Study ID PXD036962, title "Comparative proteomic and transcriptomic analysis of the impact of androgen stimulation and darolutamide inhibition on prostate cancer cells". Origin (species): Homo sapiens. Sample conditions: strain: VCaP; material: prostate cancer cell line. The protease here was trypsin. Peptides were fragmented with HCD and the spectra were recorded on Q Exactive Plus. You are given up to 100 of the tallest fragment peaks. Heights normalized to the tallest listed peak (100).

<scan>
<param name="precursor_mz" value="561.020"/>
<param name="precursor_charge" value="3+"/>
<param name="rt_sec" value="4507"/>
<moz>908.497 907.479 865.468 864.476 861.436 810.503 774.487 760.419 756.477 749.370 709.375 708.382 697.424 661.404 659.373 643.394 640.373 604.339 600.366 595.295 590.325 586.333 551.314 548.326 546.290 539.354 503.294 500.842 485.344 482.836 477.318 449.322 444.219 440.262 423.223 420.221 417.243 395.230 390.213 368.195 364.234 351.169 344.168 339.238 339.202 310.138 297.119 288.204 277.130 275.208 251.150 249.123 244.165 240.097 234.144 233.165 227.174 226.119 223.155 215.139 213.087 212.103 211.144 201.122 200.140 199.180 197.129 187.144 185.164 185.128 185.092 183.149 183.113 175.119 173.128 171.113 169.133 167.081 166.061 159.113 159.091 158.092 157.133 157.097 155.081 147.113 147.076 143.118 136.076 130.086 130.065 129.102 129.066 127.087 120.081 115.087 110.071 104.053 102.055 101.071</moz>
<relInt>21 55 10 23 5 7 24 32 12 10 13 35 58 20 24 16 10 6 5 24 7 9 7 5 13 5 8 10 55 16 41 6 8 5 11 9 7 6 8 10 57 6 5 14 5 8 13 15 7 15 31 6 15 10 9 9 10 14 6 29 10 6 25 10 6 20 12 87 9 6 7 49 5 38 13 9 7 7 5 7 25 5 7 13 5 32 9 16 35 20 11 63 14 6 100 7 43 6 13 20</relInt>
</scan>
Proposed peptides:
#1 LHLIPSLPLPDPIKK: near certain, 99%
Modifications: none
Theoretical neutral mass: 1680.0338 Da
Matched intensity: 32%
Cleavages seen: 11 of 14
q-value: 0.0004
Taxon: Homo sapiens
Precursor neutral mass: 1680.038 Da
Residues whose order the peaks leave open: L1-H2, P5-S6, P12-I13
Fragment ions:
147.113	y1
275.208	y2
485.344	y4
600.366	y5
697.424	y6
810.503	y7
251.150	b2
364.234	b3
477.318	b4
661.404	b6
774.487	b7
129.102	y1-18
130.086	y1-17
643.394	b6-18
756.477	b7-18
223.155	a2
449.322	a4
310.138	PDP internal
339.238	PIK internal
395.230	PSLP internal
423.223	PLPD internal
551.314	PDPIK internal
110.071	immonium H